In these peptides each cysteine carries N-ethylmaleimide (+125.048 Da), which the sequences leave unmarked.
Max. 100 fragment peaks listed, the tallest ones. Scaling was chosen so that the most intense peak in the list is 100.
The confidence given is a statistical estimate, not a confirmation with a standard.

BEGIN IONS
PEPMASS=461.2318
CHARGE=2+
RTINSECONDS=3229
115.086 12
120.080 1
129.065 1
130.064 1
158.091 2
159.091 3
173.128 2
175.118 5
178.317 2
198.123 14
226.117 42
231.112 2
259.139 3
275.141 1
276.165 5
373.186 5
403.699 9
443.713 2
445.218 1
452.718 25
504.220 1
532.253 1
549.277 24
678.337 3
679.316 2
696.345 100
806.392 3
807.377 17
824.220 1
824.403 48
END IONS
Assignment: PQFSWTR [0.99]
PTMs: none
Chemical formula: C43H60N12O11
Calculated mass: 920.4505 Da
Precursor mass error: -1.5 ppm
Share of listed intensity explained: 93%
Bond coverage: 5 of 6
Ions assigned:
175.118 → y1
276.165 → y2
549.277 → y4
275.141 → y4^2
696.345 → y5
824.403 → y6
226.117 → b2
373.186 → b3
158.091 → y1-NH3
259.139 → y2-NH3
445.218 → y3-NH3
532.253 → y4-NH3
678.337 → y5-H2O
679.316 → y5-NH3
806.392 → y6-H2O
807.377 → y6-NH3
403.699 → y6-H2O^2
198.123 → a2
452.718 → p-NH3^2
120.080 → Imm-F
159.091 → Imm-W

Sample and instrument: Species in the dataset: Yarrowia lipolytica and Rhodotorula toruloides. The sample: strain: IFO0880; material: cells; method: label-free data-dependent acquisition, Orbitrap Fusion Lumos. Proteolysis: trypsin. Peptides were fragmented with HCD.